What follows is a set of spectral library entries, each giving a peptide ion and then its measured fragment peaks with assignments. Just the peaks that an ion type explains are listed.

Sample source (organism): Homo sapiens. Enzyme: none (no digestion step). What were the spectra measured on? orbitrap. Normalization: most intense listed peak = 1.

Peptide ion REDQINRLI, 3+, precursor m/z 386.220
{84.045, 0.234} = Imm-E-H2O
{86.097, 0.675} = Imm-L/I
{87.056, 0.021} = Imm-N
{88.040, 0.017} = Imm-D
{112.087, 0.050} = Imm-R-NH3
{132.103, 0.051} = y1
{271.152, 0.063} = internal NR
{286.151, 0.045} = b2
{383.166, 0.031} = b3-H2O
{384.154, 0.016} = b3-NH3
{401.179, 0.474} = b3
{448.226, 0.046} = b7-NH3++
{498.301, 0.054} = y4-NH3
{501.243, 0.063} = a4
{511.227, 0.099} = b4-H2O
{515.331, 1.000} = y4
{529.238, 0.629} = b4
{628.416, 0.166} = y5
{884.469, 0.033} = a7
{912.466, 0.151} = b7
Chance of being right: 0.99

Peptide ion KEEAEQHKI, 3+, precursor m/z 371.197
{84.043, 0.177} = Imm-E-H2O
{84.082, 1.000} = Imm-K-NH3
{86.097, 0.361} = Imm-L/I
{101.072, 0.063} = Imm-Q
{101.108, 0.025} = a1
{102.056, 0.254} = Imm-E
{110.072, 0.122} = Imm-H
{132.102, 0.060} = y1
{240.134, 0.033} = b2-H2O
{241.118, 0.052} = b2-NH3
{243.171, 0.026} = y2-NH3
{254.648, 0.087} = y4-NH3++
{260.197, 0.102} = y2
{312.120, 0.036} = internal EEA-H2O
{318.678, 0.037} = y5-H2O++
{330.129, 0.028} = internal EEA
{363.201, 0.032} = y6++
{387.186, 0.039} = b3
{394.220, 0.030} = internal QHK
{397.256, 0.111} = y3
{441.199, 0.094} = b4-NH3
{458.227, 0.048} = b4
{507.305, 0.035} = y4-H2O
{508.290, 0.091} = y4-NH3
{525.317, 0.030} = y4
{570.242, 0.028} = b5-NH3
{587.263, 0.038} = b5
{725.395, 0.067} = y6
{836.434, 0.076} = y7-H2O
{852.387, 0.057} = b7
{963.456, 0.095} = b8-NH3
{965.470, 0.231} = y8-H2O
{983.479, 0.037} = y8
Chance of being right: 0.99

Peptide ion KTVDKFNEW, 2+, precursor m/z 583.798
{84.082, 1.000} = Imm-K-NH3
{101.108, 0.080} = a1
{102.056, 0.055} = Imm-E
{120.081, 0.204} = Imm-F
{159.091, 0.116} = Imm-W
{205.098, 0.172} = y1
{212.140, 0.033} = b2-H2O
{230.149, 0.051} = b2
{316.127, 0.127} = y2-H2O
{444.247, 0.093} = b4
{490.267, 0.024} = internal VDKF
{575.280, 0.097} = precursor-NH3++
{701.395, 0.077} = b6-H2O
{719.406, 0.024} = b6
{723.352, 0.043} = y5
{838.369, 0.161} = y6
{920.425, 0.033} = y7-NH3
{937.451, 0.144} = y7
{945.477, 0.039} = b8-NH3
{962.493, 0.149} = b8
{1021.464, 0.089} = y8-NH3
{1038.492, 0.251} = y8
Chance of being right: 0.98

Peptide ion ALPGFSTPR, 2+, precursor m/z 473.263
{70.066, 0.337} = Imm-P
{86.097, 0.116} = Imm-L/I
{120.081, 0.037} = Imm-F
{127.087, 0.024} = internal PG-CO
{155.082, 0.129} = internal PG
{157.134, 0.164} = a2
{175.120, 0.019} = y1
{185.129, 0.047} = b2
{255.146, 0.015} = y2-NH3
{272.172, 0.019} = y2
{302.149, 0.026} = internal PGF
{372.197, 0.012} = y7-H2O++
{373.220, 0.017} = y3
{460.252, 0.121} = y4
{607.321, 0.174} = y5
{664.341, 0.426} = y6
{761.393, 1.000} = y7
Chance of being right: 0.99

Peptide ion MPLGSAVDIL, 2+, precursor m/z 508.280
{72.081, 0.083} = Imm-V
{86.097, 1.000} = Imm-L/I
{104.054, 0.039} = Imm-M
{132.102, 0.351} = y1
{211.144, 0.010} = internal PL
{245.186, 0.030} = y2
{268.166, 0.021} = internal PLG
{286.142, 0.010} = internal AVD
{342.185, 0.065} = b3
{355.198, 0.027} = internal PLGS
{399.209, 0.015} = b4
{426.234, 0.034} = internal PLGSA
{486.237, 0.029} = b5
{525.300, 0.037} = internal PLGSAV
{539.265, 0.040} = b6-H2O
{557.277, 0.110} = b6
{656.346, 0.059} = b7
{753.372, 0.015} = b8-H2O
{771.370, 0.489} = b8
Chance of being right: 0.99